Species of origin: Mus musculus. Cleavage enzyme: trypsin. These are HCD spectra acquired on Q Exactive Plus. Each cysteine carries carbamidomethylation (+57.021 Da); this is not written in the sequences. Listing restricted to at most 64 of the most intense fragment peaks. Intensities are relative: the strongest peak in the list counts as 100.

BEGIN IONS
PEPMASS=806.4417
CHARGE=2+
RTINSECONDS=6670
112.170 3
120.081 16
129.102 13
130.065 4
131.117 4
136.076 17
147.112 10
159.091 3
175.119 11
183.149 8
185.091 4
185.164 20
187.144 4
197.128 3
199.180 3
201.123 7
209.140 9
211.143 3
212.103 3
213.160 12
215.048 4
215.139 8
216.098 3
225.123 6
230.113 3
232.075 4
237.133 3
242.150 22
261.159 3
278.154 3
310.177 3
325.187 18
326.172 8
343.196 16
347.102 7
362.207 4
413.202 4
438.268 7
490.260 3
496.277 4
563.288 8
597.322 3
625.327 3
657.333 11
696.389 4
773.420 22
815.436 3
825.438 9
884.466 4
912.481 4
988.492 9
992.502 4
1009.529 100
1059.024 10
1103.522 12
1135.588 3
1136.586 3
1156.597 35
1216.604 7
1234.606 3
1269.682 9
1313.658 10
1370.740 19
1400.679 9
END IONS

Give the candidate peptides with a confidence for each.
{"LQTLFPSTVSTVYR": "very high, 99%"}

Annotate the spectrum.
imm(F) = 120.081; imm(Y) = 136.076; y1 = 175.119; internal PS = 185.091; internal TL-CO = 187.144; internal TL-H2O = 197.128; internal TV = 201.123; internal QT-H2O = 212.103; internal TL = 215.139; b2-NH3 = 225.123; internal QT = 230.113; b2 = 242.150; internal LF = 261.159; b3-H2O = 325.187; b3-NH3 = 326.172; b3 = 343.196; internal TLF = 362.207; b4-H2O = 438.268; y5 = 625.327; y7 = 825.438; y8 = 912.481; y9-NH3 = 992.502; y9 = 1009.529; y10 = 1156.597; y11 = 1269.682; y12 = 1370.740
Apparently also in the isolation window: VISPLDYEVTSVYK, 2+, precursor 806.92. Ions: y1 = 147.112; b2 = 213.160; y2 = 310.177; y4 = 496.277; y5 = 597.322; y6 = 696.389; y8 = 988.492; y9 = 1103.522; y10 = 1216.604; y11 = 1313.658